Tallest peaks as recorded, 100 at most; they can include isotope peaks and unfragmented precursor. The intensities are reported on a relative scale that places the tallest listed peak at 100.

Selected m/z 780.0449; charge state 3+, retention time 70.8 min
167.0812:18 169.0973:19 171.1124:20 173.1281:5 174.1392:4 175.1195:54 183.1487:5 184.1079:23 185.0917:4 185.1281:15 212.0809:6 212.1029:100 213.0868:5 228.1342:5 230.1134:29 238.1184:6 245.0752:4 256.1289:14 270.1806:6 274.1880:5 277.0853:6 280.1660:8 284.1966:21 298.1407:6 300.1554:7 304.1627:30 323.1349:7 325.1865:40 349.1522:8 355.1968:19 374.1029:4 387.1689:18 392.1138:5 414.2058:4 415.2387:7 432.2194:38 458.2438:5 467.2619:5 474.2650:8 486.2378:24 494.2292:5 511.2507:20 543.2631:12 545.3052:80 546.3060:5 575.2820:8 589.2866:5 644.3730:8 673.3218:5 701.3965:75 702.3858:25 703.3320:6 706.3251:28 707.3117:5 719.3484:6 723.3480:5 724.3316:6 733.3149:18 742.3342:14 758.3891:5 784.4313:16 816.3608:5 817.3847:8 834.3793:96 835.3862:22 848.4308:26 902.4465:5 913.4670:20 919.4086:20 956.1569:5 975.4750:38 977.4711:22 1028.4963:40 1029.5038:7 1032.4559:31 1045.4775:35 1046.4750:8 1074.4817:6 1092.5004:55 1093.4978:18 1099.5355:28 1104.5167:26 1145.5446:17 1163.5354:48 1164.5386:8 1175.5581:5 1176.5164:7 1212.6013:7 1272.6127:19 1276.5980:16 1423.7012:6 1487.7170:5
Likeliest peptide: TQNPETAPLNPAEGTDLDALDR, 90%
Modified residues: none; Calculated mass: 2337.1084 Da; Error: +1.9 ppm; Share of listed intensity explained: 25%; Bond coverage: 10 of 21; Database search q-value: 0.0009; Source protein: PH domain-containing protein (PWF71_03185, A0AAJ5VCF8)
Labelled peaks: 212.1029: b2-H2O+; 175.1195: y1+; 325.1865: internal-PLN; 975.4750: y9+; 230.1134: b2+; 1104.5167: y10+; 702.3858: y6+; 1272.6127: y12+; 1145.5446: b11-H2O+; 742.3342: b7+; 474.2650: y4+; 300.1554: internal-LDA; 298.1407: internal-PAE; 724.3316: b7-H2O+; 213.0868: b2-NH3+; 1175.5581: y11+; 589.2866: y5+

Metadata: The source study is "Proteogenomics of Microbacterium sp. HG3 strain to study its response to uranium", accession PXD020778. This one is from Microbacterium sp. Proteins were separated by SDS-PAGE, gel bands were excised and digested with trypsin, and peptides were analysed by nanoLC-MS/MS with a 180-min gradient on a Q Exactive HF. For digestion, trypsin was used. The measurements were made on Q Exactive HF.